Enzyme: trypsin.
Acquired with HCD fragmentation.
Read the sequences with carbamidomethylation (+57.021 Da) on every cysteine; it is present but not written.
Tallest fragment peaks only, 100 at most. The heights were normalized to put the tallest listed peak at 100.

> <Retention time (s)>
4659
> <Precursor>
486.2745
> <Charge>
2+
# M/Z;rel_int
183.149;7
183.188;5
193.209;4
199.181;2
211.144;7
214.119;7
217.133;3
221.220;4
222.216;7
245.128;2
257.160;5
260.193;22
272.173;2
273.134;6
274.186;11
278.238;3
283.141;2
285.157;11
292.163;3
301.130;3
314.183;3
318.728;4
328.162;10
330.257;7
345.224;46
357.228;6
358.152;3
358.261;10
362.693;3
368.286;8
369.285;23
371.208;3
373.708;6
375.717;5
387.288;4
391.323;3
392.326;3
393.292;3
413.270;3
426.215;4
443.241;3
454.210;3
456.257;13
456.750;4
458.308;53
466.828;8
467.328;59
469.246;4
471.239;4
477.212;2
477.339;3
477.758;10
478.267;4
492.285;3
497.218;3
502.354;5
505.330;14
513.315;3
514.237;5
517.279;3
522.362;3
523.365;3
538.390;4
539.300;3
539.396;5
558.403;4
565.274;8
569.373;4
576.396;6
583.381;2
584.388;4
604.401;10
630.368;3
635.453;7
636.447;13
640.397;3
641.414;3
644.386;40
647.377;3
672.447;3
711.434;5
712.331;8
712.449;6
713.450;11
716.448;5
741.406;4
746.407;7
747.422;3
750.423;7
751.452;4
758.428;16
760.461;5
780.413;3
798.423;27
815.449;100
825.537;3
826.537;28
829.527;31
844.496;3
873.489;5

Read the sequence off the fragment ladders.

For the precursor at m/z 486.2745 in charge state 2+, the neutral mass is 970.534 Da.

The y series is read from the C-terminus and starts from water plus a proton (19.018):
y2 274.186: +255.168 = maybe R + V; order not shown
y3 345.224: +71.038 = A
y4 458.308: +113.084 = L/I
y5 644.386: +186.078 = W
y6 758.428: +114.042 = N
y7 815.449: +57.021 = G
From the last y ion to the intact peptide (MH+): 156.09 = maybe R, or G + V; order not shown

b series, N-terminal residue first, counted from a proton (1.007):
b2 214.119: +213.112 = maybe G + R, or N + V; order not shown
b3 328.162: +114.043 = N
b4 514.237: +186.075 = W

Reading, N- to C-terminus: [gap 156.09]GNWLA[gap 255.168] (unresolved stretches are given as masses). Read L as L or I.

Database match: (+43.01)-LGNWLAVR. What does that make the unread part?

(+43.01)-L accounts for the 156.09 gap (calc. 156.090).
VR accounts for the 255.168 gap (calc. 255.170).
Total: 970.535 Da calculated, 970.534 Da from the precursor.

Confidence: 0.99
Explained peaks: {"274.19": "y2", "345.22": "y3", "458.31": "y4", "644.39": "y5", "758.43": "y6", "815.45": "y7", "214.12": "b2", "328.16": "b3", "514.24": "b4", "257.16": "y2-NH3", "314.18": "y5-NH3++", "741.41": "y6-NH3", "371.21": "y6-NH3++", "798.42": "y7-NH3", "497.22": "b4-NH3", "780.41": "b7-NH3", "477.76": "precursor-NH3++", "358.15": "int. GNW"}